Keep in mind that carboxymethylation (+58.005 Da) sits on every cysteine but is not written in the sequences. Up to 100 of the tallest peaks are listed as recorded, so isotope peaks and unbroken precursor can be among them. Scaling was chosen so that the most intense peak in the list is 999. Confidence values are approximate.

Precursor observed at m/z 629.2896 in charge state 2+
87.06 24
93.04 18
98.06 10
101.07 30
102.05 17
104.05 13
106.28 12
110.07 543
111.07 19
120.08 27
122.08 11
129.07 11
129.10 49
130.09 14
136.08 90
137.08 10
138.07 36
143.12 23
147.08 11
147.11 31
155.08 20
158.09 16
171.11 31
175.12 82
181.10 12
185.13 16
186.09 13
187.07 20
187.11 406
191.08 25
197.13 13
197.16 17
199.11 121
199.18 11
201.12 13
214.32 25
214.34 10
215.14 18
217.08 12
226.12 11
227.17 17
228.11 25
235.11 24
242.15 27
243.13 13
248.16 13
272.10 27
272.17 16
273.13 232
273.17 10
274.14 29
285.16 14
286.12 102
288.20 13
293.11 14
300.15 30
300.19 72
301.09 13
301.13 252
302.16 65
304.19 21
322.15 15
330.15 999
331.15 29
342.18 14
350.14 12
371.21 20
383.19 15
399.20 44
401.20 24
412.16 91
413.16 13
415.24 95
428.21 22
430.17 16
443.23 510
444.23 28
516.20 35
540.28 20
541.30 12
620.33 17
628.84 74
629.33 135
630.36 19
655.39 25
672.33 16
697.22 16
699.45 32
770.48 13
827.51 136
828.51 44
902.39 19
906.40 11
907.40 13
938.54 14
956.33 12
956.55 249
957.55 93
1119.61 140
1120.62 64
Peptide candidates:
#1 LGNAN[Deamidated]DFNYTK 50%
#2 other 50%
Assignments: 87.06 imm(N), 120.08 imm(F), 129.10 y1-H2O+, 130.09 y1-NH3+, 136.08 imm(Y), 137.08 imm(Y) isotope, 143.12 a2+, 147.11 y1+, 171.11 b2+, 248.16 y2+, 285.16 b3+, 672.33 y5+, 902.39 y7+

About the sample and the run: Species in the dataset: Callithrix jacchus and Mus musculus. Conditions of this sample: health: normal; time: adult; extract: postsynaptic density fraction. Protease: trypsin. Recorded with HCD fragmentation (instrument: Q Exactive HF-X).